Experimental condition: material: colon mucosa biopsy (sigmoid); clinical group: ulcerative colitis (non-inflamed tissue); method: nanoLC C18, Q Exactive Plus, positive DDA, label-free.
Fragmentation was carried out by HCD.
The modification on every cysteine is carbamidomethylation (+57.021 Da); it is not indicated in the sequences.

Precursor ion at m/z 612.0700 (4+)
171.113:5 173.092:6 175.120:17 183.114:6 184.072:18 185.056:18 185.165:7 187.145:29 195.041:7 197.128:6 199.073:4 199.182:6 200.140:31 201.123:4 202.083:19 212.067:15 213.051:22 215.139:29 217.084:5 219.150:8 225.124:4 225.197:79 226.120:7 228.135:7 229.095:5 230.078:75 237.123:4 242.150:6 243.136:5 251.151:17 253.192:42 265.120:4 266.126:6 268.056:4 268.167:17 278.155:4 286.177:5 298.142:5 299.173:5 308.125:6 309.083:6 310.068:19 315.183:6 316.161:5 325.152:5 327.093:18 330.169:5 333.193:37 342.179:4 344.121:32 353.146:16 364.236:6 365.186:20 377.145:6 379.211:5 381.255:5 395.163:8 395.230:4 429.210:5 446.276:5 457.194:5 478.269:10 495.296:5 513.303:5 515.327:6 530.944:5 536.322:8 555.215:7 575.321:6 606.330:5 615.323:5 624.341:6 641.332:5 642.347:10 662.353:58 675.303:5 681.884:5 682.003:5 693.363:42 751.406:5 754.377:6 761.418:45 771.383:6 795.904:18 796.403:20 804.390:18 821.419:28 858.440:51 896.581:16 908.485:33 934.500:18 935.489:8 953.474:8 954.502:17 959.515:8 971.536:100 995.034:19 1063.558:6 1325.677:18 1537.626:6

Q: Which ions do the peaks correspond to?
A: y(2) (333.193) | y(3) (446.276) | y(4) (575.321) | y(5) (662.353) | y(6) (761.418) | y(7) (908.485) | y(11) (1325.677) | y(13)++ (795.904) | y(13)+++ (530.944) | y(15)+++ (606.330) | y(16)++ (959.515) | y(17)++ (995.034) | b(2) (230.078) | b(3) (344.121) | y(2)-H2O (315.183) | y(2)-NH3 (316.161) | b(2)-H2O (212.067) | b(2)-NH3 (213.051) | b(3)-NH3 (327.093) | a(2) (202.083) | IAT-H2O internal (268.167) | IAT internal (286.177) | NIA internal (299.173) | SEL internal (330.169) | LLH internal (364.236) | LHQ internal (379.211) | y(13)++ M+1 (796.403)

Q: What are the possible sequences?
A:
  NDNIATLLHQSSDKFVSELWK - 99%

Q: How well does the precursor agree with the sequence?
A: The error is +7.1 ppm relative to the theoretical m/z of 612.0657.

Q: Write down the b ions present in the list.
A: b2 and b3.